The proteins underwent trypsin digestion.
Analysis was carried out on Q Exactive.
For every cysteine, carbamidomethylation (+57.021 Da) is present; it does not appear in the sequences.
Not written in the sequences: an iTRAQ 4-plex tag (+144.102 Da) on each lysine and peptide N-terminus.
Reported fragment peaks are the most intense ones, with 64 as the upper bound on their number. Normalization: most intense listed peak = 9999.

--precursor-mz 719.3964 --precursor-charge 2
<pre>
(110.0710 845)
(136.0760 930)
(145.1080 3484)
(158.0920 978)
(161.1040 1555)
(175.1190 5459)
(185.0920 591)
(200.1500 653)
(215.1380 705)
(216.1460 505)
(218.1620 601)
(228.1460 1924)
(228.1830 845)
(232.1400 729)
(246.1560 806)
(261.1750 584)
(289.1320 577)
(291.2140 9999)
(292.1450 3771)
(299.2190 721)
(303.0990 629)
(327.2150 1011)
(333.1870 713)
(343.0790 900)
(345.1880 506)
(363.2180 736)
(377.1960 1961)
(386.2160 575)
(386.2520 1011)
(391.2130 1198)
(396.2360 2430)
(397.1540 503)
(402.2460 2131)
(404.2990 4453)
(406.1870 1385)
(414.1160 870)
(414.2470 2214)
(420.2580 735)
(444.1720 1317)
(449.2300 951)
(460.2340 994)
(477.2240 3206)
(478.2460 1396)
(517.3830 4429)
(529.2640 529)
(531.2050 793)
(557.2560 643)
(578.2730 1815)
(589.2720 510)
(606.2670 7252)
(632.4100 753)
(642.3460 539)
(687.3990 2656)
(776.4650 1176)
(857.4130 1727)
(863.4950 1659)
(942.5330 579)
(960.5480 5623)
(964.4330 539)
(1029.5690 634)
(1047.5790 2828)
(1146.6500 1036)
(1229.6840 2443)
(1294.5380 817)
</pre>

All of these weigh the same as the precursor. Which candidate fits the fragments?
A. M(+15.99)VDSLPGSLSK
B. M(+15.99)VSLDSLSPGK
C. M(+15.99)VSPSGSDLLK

Option C, M(+15.99)VSPSGSDLLK.

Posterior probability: 99%
Peak identities:
m/z 291.21: y(1)
m/z 404.30: y(2)
m/z 517.38: y(3)
m/z 632.41: y(4)
m/z 776.47: y(6)
m/z 863.50: y(7)
m/z 960.55: y(8)
m/z 1047.58: y(9)
m/z 1146.65: y(10)
m/z 292.15: b(1)
m/z 391.21: b(2)
m/z 478.25: b(3)
m/z 942.53: y(8)-H2O
m/z 1029.57: y(9)-H2O
m/z 327.22: b(2)-CH4SO
m/z 414.25: b(3)-CH4SO
m/z 460.23: b(3)-H2O
m/z 857.41: b(8)-CH4SO
m/z 363.22: a(2)
m/z 687.40: prec-CH4SO 2+
m/z 444.17: internal PSGSD
m/z 557.26: internal PSGSDL
m/z 145.11: intact tag